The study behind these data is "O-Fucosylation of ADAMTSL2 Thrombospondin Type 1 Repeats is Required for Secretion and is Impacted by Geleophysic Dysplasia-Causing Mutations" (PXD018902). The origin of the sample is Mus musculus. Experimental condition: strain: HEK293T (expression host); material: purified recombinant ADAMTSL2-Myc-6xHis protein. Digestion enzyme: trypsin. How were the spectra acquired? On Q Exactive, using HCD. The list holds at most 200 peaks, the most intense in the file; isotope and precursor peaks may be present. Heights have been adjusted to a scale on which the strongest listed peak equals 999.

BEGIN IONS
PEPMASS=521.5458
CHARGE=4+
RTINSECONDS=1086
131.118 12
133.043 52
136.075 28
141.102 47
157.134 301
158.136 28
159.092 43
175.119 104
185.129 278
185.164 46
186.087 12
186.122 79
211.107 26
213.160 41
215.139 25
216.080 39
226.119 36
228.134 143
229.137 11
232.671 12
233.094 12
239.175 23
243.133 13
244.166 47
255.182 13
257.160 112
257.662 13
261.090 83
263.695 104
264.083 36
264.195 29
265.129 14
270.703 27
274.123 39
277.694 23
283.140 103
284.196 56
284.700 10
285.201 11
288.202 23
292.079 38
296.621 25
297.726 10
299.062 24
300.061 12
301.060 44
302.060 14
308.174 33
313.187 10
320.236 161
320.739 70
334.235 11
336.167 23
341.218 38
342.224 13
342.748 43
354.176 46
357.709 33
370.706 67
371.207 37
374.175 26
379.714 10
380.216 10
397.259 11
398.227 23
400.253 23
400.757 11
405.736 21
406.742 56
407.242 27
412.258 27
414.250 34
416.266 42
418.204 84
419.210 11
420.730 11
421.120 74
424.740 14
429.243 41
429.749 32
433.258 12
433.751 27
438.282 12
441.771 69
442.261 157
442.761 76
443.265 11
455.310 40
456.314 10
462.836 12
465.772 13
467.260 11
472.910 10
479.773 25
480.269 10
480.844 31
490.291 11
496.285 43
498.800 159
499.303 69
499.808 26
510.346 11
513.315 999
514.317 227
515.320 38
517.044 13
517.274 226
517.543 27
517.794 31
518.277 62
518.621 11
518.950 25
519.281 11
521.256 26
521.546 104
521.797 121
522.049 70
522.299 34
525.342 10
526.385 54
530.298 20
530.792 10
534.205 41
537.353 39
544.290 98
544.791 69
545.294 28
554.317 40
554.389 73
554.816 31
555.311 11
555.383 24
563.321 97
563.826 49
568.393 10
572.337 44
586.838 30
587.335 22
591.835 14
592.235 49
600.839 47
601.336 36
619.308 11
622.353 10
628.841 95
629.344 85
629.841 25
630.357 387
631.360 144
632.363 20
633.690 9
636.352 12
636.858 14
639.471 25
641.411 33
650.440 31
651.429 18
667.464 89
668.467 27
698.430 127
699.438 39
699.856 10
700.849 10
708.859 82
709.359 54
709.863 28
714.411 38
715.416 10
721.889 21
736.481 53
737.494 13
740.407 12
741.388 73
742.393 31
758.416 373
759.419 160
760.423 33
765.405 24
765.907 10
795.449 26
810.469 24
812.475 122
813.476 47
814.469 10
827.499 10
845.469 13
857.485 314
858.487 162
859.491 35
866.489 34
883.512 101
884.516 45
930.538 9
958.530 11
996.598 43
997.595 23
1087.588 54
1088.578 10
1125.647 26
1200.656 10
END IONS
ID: (cam)-KRLVLC(cam)MELANGKPQIR (uncertain, 45%); else K(cam)RLVLC(cam)MELANGKPQIR (uncertain, 40%)
Positional isomers that this scan does not fully resolve.
Taxon: Mus musculus
Measured neutral mass: 2082.154 Da
Labelled peaks (first sequence): 133.043 -> imm. C(cam); 157.134 -> internal LA-28; 158.136 -> internal LA-28 isotope; 175.119 -> y1; 185.129 -> internal LA; 185.164 -> internal LV-28; 186.087 -> internal AN; 186.122 -> b1; 213.160 -> internal LV; 215.139 -> internal EL-28; 226.119 -> internal PQ; 233.094 -> internal ME-28; 243.133 -> internal EL; 257.160 -> y4^2; 257.662 -> y4^2 isotope; 261.090 -> internal ME; 264.083 -> internal C(cam)M-28; 274.123 -> internal LC(cam); 277.694 -> b4^2; 288.202 -> y2; 292.079 -> internal C(cam)M; 334.235 -> b5^2; 371.207 -> internal ANGK; 374.175 -> internal MEL; 398.227 -> y7-17^2; 405.736 -> b6-17^2; 406.742 -> y7^2; 407.242 -> y7^2 isotope; 414.250 -> b6^2; 416.266 -> y3; 421.120 -> internal C(cam)ME; 433.751 -> y8-17^2; 438.282 -> b3-17; 442.261 -> y8^2; 442.761 -> y8^2 isotope; 443.265 -> y8^2 2nd isotope; 455.310 -> b3; 456.314 -> b3 isotope; 472.910 -> y12^3; 479.773 -> b7^2; 490.291 -> y9-17^2; 496.285 -> y4-17; 498.800 -> y9^2; 499.303 -> y9^2 isotope; 499.808 -> y9^2 2nd isotope; 513.315 -> y4; 514.317 -> y4 isotope; 515.320 -> y4 2nd isotope; 517.044 -> precursor-18^4; 521.546 -> precursor^4; 521.797 -> precursor^4 isotope; 522.049 -> precursor^4 2nd isotope; 522.299 -> precursor^4 3rd isotope; 526.385 -> a4; 534.205 -> internal LC(cam)ME; 537.353 -> b4-17; 544.290 -> b8^2; 544.791 -> b8^2 isotope; 545.294 -> b8^2 2nd isotope; 554.317 -> y10-18^2; 554.389 -> b4; 554.816 -> y10-18^2 isotope; 563.321 -> y10^2; 563.826 -> y10^2 isotope; 591.835 -> b9-18^2; 600.839 -> b9^2; 601.336 -> b9^2 isotope; 628.841 -> y11^2; 629.344 -> y11^2 isotope; 629.841 -> y11^2 2nd isotope; 636.352 -> b10^2; 636.858 -> b10^2 isotope; 639.471 -> a5; 641.411 -> y5; 650.440 -> b5-17; 667.464 -> b5; 668.467 -> b5 isotope; 698.430 -> y6; 699.438 -> y6 isotope; 699.856 -> y12-18^2; 708.859 -> y12^2; 709.359 -> y12^2 isotope; 709.863 -> y12^2 2nd isotope; 721.889 -> b12^2; 765.405 -> y13^2; 765.907 -> y13^2 isotope; 795.449 -> y7-17; 810.469 -> b6-17; 812.475 -> y7; 813.476 -> y7 isotope; 827.499 -> b6; 866.489 -> y8-17; 883.512 -> y8; 884.516 -> y8 isotope; 930.538 -> a7; 958.530 -> b7; 996.598 -> y9; 997.595 -> y9 isotope; 1087.588 -> b8; 1125.647 -> y10; 1200.656 -> b9